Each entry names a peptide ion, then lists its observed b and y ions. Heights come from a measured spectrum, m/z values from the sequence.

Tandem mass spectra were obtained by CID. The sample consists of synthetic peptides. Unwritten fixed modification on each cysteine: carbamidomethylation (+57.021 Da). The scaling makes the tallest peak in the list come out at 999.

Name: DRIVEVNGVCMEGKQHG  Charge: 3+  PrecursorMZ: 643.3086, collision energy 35
193.11	3	b3^2+
213.10	168	y2
235.13	31	y4^2+
263.64	28	y5^2+
272.14	148	b2
307.17	23	b5^2+
328.16	50	y6^2+
341.16	123	y3
385.22	114	b3
393.68	134	y7^2+
442.24	358	b8^2+
469.25	376	y4
473.70	602	y8^2+
484.29	225	b4
491.77	142	b9^2+
523.23	232	y9^2+
526.27	666	y5
551.74	318	y10^2+
608.76	832	y11^2+
613.33	832	b5
637.30	79	b11^2+
655.32	370	y6
658.30	141	y12^2+
701.83	122	b12^2+
712.40	800	b6
722.82	72	y13^2+
730.34	95	b13^2+
772.35	207	y14^2+
786.36	746	y7
794.38	163	b14^2+
826.44	305	b7
858.41	886	b15^2+
883.46	994	b8
946.39	999	y8
982.53	630	b9
1045.46	48	y9
1102.48	55	y10
1142.56	106	b10
1216.52	25	y11
1273.60	19	b11
1315.59	5	y12
1402.65	40	b12
1444.63	3	y13
1459.67	7	b13
1587.76	19	b14

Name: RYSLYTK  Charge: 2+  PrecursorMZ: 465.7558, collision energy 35
147.11	128	y1
248.16	255	y2
320.17	16	b2
342.18	3	b5^2+
387.71	1	y6^2+
392.70	105	b6^2+
407.20	30	b3
411.22	98	y3
520.29	312	b4
524.31	13	y4
611.34	33	y5
683.35	999	b5
774.40	55	y6
784.40	710	b6

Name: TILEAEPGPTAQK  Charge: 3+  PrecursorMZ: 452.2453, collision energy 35
138.09	10	y2^2+
147.11	28	y1
215.14	342	b2
224.13	16	y4^2+
272.66	35	y5^2+
275.17	45	y2
301.17	33	y6^2+
328.22	73	b3
346.21	56	y3
349.70	999	y7^2+
414.22	74	y8^2+
457.27	88	b4
514.26	92	y10^2+
528.30	163	b5
544.31	127	y5
570.80	961	y11^2+
601.33	61	y6
627.34	51	y12^2+
657.35	630	b6
698.38	130	y7
754.40	10	b7
811.42	14	b8
827.43	4	y8
898.46	6	y9

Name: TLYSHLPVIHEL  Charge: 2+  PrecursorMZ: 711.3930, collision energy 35
215.14	15	b2
261.14	10	y2
354.21	1	y6^2+
358.19	1	b6^2+
378.20	34	b3
398.20	324	y3
406.72	1	b7^2+
456.25	6	b8^2+
465.23	21	b4
479.28	50	y8^2+
511.29	132	y4
522.80	53	y9^2+
581.32	499	b10^2+
602.29	110	b5
604.33	358	y10^2+
610.36	28	y5
645.85	999	b11^2+
660.87	33	y11^2+
715.38	128	b6
812.43	20	b7
820.49	226	y7
911.50	161	b8
957.55	155	y8
1024.58	540	b9
1044.58	152	y9
1161.64	74	b10
1207.65	101	y10
1290.68	1	b11